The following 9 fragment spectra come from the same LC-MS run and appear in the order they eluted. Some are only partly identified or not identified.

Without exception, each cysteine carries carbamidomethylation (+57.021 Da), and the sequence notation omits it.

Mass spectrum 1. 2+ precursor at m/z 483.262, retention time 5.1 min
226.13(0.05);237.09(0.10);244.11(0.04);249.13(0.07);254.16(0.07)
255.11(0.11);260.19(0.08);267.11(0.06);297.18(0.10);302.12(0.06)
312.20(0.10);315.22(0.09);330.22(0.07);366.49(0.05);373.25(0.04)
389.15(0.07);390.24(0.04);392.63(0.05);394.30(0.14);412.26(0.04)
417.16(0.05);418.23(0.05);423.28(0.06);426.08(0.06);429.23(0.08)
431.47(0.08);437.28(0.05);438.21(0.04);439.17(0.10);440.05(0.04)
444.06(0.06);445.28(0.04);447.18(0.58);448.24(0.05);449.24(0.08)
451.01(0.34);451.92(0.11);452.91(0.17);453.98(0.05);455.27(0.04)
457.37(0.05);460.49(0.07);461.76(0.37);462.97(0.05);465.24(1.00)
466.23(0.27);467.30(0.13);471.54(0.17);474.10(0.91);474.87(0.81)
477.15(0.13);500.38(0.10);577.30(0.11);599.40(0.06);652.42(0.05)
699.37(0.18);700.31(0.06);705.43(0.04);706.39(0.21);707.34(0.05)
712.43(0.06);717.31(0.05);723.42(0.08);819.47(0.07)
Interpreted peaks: nothing assigned
Best match: not identified
Precursor neutral mass: 964.509 Da

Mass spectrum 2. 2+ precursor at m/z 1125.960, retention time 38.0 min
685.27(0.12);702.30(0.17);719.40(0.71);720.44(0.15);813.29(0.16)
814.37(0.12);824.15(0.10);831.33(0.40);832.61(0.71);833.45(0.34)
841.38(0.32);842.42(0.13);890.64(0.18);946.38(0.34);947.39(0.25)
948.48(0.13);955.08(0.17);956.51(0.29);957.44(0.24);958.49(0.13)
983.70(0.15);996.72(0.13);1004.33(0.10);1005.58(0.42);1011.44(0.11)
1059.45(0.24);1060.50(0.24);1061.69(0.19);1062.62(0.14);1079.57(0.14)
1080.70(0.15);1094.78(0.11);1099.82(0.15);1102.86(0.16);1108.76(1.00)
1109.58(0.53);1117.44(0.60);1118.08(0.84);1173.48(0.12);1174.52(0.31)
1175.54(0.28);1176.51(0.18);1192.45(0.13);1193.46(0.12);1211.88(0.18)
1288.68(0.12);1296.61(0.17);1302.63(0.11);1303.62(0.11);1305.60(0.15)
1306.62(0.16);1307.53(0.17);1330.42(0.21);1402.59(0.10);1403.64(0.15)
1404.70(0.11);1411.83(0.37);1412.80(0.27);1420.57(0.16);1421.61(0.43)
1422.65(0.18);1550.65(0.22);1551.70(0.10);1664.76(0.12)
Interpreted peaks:
y7 831.33
y8 +D 946.38
y9 +I 1059.45
y10 +D 1174.52
y11 +K 1302.63
y14++ +NSC 832.61
b10 1192.45
b11 +I 1305.60
b12 +D 1420.57
y7-H2O 813.29
b6-NH3 685.27
b12-H2O 1402.59
b12-NH3 1403.64
y6 or b6 702.30
precursor-H2O++ 1117.44
y8 M+1 947.39
y10 M+1 1175.54
b10 M+1 1193.46
y11 M+1 1303.62
b12-NH3 M+1 1404.70
Best match: ELTEDNSCKDIDECESGIH - 0.90
Chemical formula: C88H139N25O40S2 | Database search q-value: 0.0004 | Protein: Fibulin-1 (FBLN1, P23142) | Precursor neutral mass: 2249.905 Da | Residues the ladder does not order: E1-D5, N6-C8, E13-H19

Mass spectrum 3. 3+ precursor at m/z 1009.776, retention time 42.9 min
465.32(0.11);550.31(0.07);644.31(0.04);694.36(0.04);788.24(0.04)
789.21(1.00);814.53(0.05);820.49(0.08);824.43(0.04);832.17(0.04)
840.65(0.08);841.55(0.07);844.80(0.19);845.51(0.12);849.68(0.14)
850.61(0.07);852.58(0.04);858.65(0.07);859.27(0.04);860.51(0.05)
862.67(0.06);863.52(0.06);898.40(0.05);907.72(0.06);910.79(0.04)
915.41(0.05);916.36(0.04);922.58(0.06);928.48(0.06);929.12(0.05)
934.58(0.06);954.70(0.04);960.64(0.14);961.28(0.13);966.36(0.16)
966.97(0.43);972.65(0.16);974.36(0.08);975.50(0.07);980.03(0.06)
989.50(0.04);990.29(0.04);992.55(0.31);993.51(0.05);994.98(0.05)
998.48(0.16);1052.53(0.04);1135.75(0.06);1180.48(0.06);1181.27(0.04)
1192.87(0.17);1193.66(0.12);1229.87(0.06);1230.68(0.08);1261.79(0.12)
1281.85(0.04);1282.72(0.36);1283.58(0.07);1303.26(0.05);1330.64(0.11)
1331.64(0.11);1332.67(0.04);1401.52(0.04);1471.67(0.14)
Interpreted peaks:
y5 644.31
y7 +RN[Deamidated] 915.41
y8 +H 1052.53
y13++ 849.68
b11 1330.64
b19++ 1192.87
b23+++ or y23-H2O+++ 966.36
b11 M+1 1331.64
Best match: ILLDDNRSCQDINECEHRN[Deamidated]HTCNL - 0.40; alternatively ILLDDNRSCQDINECEHRNHTCN[Deamidated]L - 0.15; alternatively ILLDDNRSCQDIN[Deamidated]ECEHRNHTCNL - 0.05
The doubt is over which residue is modified.
Precursor neutral mass: 3026.306 Da

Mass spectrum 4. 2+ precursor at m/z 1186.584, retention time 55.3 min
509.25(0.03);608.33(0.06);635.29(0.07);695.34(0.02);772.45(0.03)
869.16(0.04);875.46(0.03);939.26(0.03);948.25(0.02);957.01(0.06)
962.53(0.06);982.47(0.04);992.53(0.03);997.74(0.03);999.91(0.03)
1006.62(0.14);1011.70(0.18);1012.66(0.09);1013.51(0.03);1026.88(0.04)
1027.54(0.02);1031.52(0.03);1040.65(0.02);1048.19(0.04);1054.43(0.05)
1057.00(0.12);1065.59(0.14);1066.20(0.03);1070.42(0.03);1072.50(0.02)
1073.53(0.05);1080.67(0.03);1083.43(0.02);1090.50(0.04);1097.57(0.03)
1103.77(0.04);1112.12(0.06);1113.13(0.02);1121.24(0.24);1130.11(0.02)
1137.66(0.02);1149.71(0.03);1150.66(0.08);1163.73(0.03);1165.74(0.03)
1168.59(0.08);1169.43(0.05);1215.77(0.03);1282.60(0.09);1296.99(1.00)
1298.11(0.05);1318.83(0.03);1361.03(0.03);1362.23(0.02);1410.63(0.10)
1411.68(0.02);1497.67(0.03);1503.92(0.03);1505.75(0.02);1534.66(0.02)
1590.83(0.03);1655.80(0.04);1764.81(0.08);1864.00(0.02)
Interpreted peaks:
y8 875.46
y9 +S 962.53
y10 +Q 1090.50
y15 1590.83
y17 +SS 1764.81
y18 +V 1864.00
y20++ +HE 1065.59
y21++ +E 1130.11
b4 509.25
b5 +V 608.33
b6 +S 695.34
b10 1054.43
b12 +EV 1282.60
b13 +Q 1410.63
b14 +S 1497.67
b16 +SA 1655.80
b19++ +KEV 1006.62
y10-H2O 1072.50
y10-NH3 1073.53
b20++ or y20-H2O++ 1057.00
b21++ or y21-H2O++ 1121.24
b13 M+1 1411.68
Best match: IEHEVSSSGQEVQSSAKEVTQL - 0.99
Chemical formula: C98H162N28O40 | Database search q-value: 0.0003 | Protein: Keratin, type I cytoskeletal 9 (KRT9, P35527) | Precursor neutral mass: 2371.153 Da | Residues the ladder does not order: H3-E4, S8-Q10, E11-V12, S15-A16, K17-V19, T20-L22

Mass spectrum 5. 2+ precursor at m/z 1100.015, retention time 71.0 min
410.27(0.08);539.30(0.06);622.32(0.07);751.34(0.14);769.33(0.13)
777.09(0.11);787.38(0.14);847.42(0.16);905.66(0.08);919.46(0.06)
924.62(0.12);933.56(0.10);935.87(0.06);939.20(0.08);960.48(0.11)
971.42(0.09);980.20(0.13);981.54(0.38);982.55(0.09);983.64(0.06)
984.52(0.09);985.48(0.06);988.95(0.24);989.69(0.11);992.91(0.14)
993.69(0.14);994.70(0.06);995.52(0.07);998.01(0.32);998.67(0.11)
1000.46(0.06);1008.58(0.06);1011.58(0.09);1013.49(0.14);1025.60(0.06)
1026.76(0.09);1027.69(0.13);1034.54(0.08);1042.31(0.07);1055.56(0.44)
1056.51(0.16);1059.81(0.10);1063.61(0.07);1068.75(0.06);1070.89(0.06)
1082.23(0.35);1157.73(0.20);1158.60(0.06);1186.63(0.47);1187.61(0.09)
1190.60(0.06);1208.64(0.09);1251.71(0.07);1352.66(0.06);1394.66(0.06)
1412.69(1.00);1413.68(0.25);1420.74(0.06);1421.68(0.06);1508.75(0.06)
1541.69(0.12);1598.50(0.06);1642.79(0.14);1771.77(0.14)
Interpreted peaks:
y6 847.42
y7 +L 960.48
y9 +PE 1186.63
y11 +PE 1412.69
y12 +E 1541.69
y13 +T 1642.79
y14 +E 1771.77
y15++ +V 935.87
y16++ +A 971.42
b7 787.38
b9 +PE 1013.49
b12 +PEL 1352.66
b13 +R 1508.75
b16++ +QQT 933.56
b17++ +E 998.01
y11-H2O 1394.66
b4-H2O 410.27
b5-H2O 539.30
b7-H2O 769.33
b9-H2O 995.52
y9 M+1 1187.61
y11 M+1 1413.68
Best match: EQAVETEPEPELRQQTEW - 0.99
Chemical formula: C94H143N25O36 | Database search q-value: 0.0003 | Protein: Apolipoprotein E (APOE, P02649) | Precursor neutral mass: 2198.015 Da | Residues the ladder does not order: E1-Q2, P8-E9, P10-E11, Q14-T16

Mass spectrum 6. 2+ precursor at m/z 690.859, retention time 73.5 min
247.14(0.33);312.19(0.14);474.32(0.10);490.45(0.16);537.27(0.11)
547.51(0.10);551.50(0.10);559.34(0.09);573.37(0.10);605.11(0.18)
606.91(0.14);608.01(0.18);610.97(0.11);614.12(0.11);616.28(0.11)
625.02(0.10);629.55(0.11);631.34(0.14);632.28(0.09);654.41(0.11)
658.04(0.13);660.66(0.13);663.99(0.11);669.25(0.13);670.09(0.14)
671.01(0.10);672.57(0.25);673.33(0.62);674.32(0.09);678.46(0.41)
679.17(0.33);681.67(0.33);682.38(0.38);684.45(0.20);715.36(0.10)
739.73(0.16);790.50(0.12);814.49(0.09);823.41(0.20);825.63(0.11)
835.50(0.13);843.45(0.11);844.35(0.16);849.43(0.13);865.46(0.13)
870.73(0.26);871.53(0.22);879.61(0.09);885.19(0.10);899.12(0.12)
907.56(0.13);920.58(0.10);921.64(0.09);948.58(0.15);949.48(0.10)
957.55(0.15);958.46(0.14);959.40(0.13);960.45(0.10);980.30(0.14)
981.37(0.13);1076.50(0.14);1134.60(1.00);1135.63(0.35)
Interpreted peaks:
y2 +PM 247.14
y4 +KV 474.32
y5 +V 573.37
y6 +V 672.57
b8 907.56
b10 +KV 1134.60
precursor-H2O++ 681.67
b10 M+1 1135.63
Best match: YVDETTVVKVPM - 0.99
Chemical formula: C62H101N13O20S | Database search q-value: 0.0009 | Protein: Corticosteroid-binding globulin (SERPINA6, P08185) | Precursor neutral mass: 1379.703 Da | Residues the ladder does not order: Y1-T6, K9-V10, P11-M12

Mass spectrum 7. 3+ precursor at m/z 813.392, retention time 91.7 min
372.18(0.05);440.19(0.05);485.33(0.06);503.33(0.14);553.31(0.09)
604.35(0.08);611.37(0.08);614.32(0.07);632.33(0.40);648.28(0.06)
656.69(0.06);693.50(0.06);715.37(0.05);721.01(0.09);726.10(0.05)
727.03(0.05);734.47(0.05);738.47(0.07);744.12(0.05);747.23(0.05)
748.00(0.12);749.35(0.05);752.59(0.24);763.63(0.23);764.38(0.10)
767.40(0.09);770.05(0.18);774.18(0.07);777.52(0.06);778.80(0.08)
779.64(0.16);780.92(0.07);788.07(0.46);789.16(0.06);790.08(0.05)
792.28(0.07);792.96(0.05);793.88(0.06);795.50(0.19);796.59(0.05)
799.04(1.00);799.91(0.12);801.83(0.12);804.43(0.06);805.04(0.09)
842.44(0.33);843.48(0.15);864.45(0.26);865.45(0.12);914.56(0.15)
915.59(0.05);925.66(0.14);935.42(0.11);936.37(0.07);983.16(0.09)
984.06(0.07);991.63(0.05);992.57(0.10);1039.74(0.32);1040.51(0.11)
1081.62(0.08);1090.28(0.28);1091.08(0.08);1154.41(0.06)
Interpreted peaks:
y5 611.37
y7 +GV 767.40
y8 +P 864.45
y9 +A 935.42
b14++ 752.59
b15++ +A 788.07
b18++ +PGV 914.56
b19++ +D[Cation:Na] 983.16
b20++ +L 1039.74
b21++ +T 1090.28
y7-H2O 749.35
b4-NH3 440.19
y8 M+1 865.45
y9 M+1 936.37
Best match: RNVSTGDVNVEM[Oxidation]NAAPGVDLTQL with a sodium ion in place of a proton (+21.982 Da) (unlocalised) - 0.40
Precursor neutral mass: 2437.154 Da

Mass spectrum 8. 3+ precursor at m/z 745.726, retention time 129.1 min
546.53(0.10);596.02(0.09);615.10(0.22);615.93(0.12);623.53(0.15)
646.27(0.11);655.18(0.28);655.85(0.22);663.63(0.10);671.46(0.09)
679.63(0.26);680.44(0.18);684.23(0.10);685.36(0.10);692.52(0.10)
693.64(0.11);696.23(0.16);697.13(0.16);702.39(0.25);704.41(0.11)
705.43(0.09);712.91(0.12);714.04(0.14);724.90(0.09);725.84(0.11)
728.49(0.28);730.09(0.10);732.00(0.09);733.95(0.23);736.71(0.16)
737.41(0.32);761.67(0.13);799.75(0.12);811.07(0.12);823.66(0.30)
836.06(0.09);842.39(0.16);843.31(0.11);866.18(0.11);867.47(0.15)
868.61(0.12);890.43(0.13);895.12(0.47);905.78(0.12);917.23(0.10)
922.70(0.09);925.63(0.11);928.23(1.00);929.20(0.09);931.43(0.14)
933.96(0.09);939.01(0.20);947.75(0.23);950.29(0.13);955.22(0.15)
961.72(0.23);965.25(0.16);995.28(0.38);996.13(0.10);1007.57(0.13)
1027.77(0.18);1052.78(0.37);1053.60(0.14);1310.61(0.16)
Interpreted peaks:
y11++ 615.10
y12++ +L 671.46
y15++ +QVD 842.39
y18++ +PGA 955.22
b10 1007.57
b17++ 867.47
b18++ +V 917.23
b19++ +R 995.28
b20++ +D 1052.78
Best match: VNLPGAQVDLPGLSEQDVRDL - 0.90
Chemical formula: C96H159N27O34 | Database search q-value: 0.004 | Protein: Pyruvate kinase PKLR (PKLR, P30613) | Precursor neutral mass: 2234.156 Da | Residues the ladder does not order: V1-L3, P4-A6, Q7-D9, P11-D17

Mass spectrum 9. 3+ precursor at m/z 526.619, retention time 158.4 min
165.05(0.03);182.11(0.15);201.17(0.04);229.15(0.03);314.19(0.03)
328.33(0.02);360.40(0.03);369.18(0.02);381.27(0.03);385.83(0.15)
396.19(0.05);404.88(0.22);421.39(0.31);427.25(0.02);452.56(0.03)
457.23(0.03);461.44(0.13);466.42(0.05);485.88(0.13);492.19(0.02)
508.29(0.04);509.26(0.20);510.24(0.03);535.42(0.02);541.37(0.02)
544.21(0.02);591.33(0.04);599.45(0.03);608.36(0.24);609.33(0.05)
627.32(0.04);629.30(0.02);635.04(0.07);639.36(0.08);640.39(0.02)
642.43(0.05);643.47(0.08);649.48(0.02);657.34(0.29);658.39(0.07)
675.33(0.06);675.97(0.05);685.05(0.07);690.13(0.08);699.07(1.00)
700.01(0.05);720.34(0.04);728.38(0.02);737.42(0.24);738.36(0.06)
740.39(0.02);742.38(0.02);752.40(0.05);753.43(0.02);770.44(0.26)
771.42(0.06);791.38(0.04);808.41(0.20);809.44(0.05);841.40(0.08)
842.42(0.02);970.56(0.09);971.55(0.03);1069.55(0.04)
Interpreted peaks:
y1 +Y 182.11
y3 +AQ 381.27
y4 +K 509.26
y5 +V 608.36
y6 +E 737.42
y7 +A 808.41
y7++ 404.88
y8++ +I 461.44
y12++ 675.33
b2 +LD 229.15
b4 +LD 457.23
b5 +S 544.21
b6 +I 657.34
b7 +I 770.44
b7++ 385.83
b8 +A 841.40
b8++ 421.39
b9 +E 970.56
b9++ 485.88
b10 +V 1069.55
b11++ +K 599.45
b12++ +A 635.04
b13++ +Q 699.07
y5-NH3 591.33
y6-NH3 720.34
y7-NH3 791.38
b6-H2O 639.36
b7-H2O 752.40
b13-H2O++ 690.13
a2 201.17
a3 314.19
y4 M+1 510.24
y5 M+1 609.33
b6-H2O M+1 640.39
b6 M+1 658.39
y6 M+1 738.36
b7-H2O M+1 753.43
b7 M+1 771.42
y7 M+1 809.44
b8 M+1 842.42
b9 M+1 971.55
Best match: LDLDSIIAEVKAQY - 0.99
Chemical formula: C71H116N16O24 | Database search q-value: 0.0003 | Precursor neutral mass: 1576.835 Da | Residues the ladder does not order: L1-D2, L3-D4

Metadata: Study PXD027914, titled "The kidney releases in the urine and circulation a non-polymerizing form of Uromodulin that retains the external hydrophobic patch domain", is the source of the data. organism=Homo sapiens. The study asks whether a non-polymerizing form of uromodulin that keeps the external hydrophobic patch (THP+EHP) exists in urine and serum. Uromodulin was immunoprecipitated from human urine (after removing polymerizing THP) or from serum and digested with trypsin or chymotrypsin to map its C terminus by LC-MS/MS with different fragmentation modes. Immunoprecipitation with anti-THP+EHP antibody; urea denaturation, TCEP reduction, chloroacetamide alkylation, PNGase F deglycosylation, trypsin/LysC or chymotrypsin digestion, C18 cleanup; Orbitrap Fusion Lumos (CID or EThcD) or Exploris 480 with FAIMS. Digestion enzyme: chymotrypsin. Precursors were fragmented using CID. Low-resolution MS/MS; allow 0.5 m/z on fragment masses.